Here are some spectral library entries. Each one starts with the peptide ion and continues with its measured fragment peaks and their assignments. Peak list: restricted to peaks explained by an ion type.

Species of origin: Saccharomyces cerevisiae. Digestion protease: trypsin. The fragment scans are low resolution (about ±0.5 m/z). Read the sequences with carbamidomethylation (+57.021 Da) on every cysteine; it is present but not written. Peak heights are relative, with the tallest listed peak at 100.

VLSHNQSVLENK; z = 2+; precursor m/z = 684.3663
[578.33, 100] <y10(2+)>
[503.32, 61] <y4>
[766.42, 53] <b7>
[634.87, 49] <y11(2+)>
[675.40, 46] <p-H2O(2+)>
[534.81, 40] <y9(2+)>
[689.42, 37] <y6>
[748.41, 31] <b7-H2O>
[390.24, 29] <y3>
[409.29, 29] <a4 or y7(2+)>
[261.20, 29] <y2>
[372.23, 26] <y3-H2O>
[767.42, 23] <b7 isotope>
[817.48, 19] <y7>
[437.29, 15] <b4>
[847.48, 15] <b8-H2O>
Match probability: 0.99

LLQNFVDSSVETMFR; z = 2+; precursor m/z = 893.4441
[683.35, 100] <y5>
[780.40, 79] <y13(2+)>
[355.28, 74] <b3>
[616.38, 69] <b5>
[869.45, 66] <y7>
[830.47, 65] <b7>
[554.31, 55] <y4>
[684.35, 51] <y5 isotope>
[956.48, 50] <y8>
[453.26, 43] <y3>
[715.44, 40] <b6>
[227.22, 37] <b2>
[1071.51, 35] <y9>
[599.36, 34] <b5-NH3>
[1170.59, 30] <y10>
[469.31, 28] <b4>
[782.42, 20] <y6>
Match probability: 0.99

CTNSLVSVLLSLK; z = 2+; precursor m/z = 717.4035
[759.53, 100] <y7>
[558.27, 85] <b5-H2O>
[460.36, 57] <y4>
[376.17, 55] <b3>
[573.43, 54] <y5>
[445.19, 46] <b4-H2O>
[672.50, 43] <y6>
[760.52, 42] <y7 isotope>
[463.20, 40] <b4>
[347.27, 37] <y3>
[858.61, 36] <y8>
[675.35, 25] <b6>
[548.29, 24] <a5>
[971.68, 22] <y9>
[708.45, 19] <p-H2O(2+)>
[637.55, 18] <y12(2+)>
[461.35, 17] <y4 isotope>
[576.29, 15] <b5>
[1174.75, 13] <b11>
[377.17, 12] <b3 isotope>
[260.23, 12] <y2>
Match probability: 0.99